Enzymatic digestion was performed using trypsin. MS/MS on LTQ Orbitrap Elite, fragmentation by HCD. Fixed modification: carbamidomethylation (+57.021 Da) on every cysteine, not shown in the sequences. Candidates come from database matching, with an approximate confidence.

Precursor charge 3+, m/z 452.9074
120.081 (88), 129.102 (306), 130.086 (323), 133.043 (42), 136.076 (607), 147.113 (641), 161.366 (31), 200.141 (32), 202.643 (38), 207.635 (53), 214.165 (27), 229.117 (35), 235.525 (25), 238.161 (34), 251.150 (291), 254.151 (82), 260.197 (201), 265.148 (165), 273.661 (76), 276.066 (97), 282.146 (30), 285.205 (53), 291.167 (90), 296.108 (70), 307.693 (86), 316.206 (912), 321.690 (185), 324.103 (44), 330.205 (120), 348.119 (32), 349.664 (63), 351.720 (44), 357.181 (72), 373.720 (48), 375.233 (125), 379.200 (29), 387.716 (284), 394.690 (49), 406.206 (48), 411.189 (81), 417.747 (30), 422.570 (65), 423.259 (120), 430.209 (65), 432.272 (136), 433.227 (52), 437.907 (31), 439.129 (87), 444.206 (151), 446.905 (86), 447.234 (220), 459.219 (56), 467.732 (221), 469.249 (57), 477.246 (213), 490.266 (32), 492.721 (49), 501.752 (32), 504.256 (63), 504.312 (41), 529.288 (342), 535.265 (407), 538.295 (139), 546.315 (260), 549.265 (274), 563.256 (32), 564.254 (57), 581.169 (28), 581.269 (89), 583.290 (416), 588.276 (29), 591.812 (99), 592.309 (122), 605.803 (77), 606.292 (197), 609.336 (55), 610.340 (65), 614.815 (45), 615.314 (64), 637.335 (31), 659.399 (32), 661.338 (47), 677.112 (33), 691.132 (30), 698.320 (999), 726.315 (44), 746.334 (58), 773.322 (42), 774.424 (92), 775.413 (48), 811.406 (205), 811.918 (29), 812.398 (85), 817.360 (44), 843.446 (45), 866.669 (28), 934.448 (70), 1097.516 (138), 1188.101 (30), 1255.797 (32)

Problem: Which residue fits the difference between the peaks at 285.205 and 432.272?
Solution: The gap is 147.067, which matches phenylalanine (F), residue mass 147.068.

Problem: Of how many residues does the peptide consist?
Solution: It contains 10 residues.

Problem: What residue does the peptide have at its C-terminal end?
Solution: Lysine [K].

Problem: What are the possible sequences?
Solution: RKFNIDCYLK 99%

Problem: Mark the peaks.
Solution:
| m/z | ion |
|---|---|
| 120.08 | Imm-F |
| 129.10 | y1-H2O |
| 130.09 | y1-NH3 |
| 133.04 | Imm-C(cam) |
| 136.08 | Imm-Y |
| 147.11 | y1 |
| 207.64 | b3-H2O++ |
| 229.12 | int ID |
| 260.20 | y2 |
| 265.15 | b4-NH3++ |
| 273.66 | b4++ |
| 276.07 | int DC |
| 285.21 | b2 |
| 296.11 | int CY-CO |
| 321.69 | b5-NH3++ |
| 324.10 | int CY |
| 330.21 | b5++ |
| 349.66 | y5++ |
| 379.20 | b6-NH3++ |
| 387.72 | b6++ |
| 406.21 | y6++ |
| 423.26 | y3 |
| 432.27 | b3 |
| 439.13 | int DCY |
| 446.91 | prec-H2O+++ |
| 447.23 | prec-NH3+++ |
| 459.22 | b7-NH3++ |
| 467.73 | b7++ |
| 529.29 | b4-NH3 |
| 546.32 | b4 |
| 549.27 | b8++ |
| 583.29 | y4 |
| 591.81 | y9-H2O++ |
| 592.31 | y9-H2O++ iso1 |
| 605.80 | b9++ |
| 659.40 | b5 |
| 698.32 | y5 |
| 774.42 | b6 |
| 811.41 | y6 |
| 934.45 | b7 |
| 1097.52 | b8 |

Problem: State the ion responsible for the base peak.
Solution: m/z: 698.320 | Ion: y5 | Description: the last 5 residues (DCYLK), charge 1+

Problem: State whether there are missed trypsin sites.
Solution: It contains 2, located after R1 and K2.

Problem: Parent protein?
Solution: Elongator complex protein 1 (elp1, O59704), residues 877 to 886.